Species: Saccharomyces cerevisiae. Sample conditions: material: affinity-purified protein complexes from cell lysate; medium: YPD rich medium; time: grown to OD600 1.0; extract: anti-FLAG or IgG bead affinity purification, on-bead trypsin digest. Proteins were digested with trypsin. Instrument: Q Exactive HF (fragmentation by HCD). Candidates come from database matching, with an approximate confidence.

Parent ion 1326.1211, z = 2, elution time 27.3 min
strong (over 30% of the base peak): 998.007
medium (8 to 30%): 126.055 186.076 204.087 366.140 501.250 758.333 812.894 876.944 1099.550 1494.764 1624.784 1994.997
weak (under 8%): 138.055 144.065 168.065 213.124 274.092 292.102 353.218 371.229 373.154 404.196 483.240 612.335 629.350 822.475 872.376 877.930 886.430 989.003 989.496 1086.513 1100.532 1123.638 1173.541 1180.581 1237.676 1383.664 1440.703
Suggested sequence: KLEPSGPISTINPC[+57.0215]PPC[+57.0215]K with O-linked sugar of composition HexNAc1Hex1NeuAc1 (+656.228 Da) (unlocalised)
Confidence: 90%
Other possibilities: none
Peak annotations:
998.01	Y0++
501.25	y4+
1099.55	Y1++
204.09	HexNAc oxonium
1995.00	Y0+
186.08	HexNAc-H2O oxonium
812.89	y15++
1624.78	y15+
1494.76	b14+
758.33	y6+
366.14	HexHexNAc oxonium
1237.68	b12+
371.23	b3+
872.38	y7+
144.07	HexNAc fragment oxonium
274.09	NeuAc-H2O oxonium
138.06	HexNAc fragment oxonium
1173.54	y10+
168.07	HexNAc-2H2O oxonium
353.22	b3-H2O+
1123.64	b11+
1440.70	y13+
404.20	y3+
483.24	y4-H2O+
822.48	b8+
292.10	NeuAc oxonium
612.34	b6+
1086.51	y9+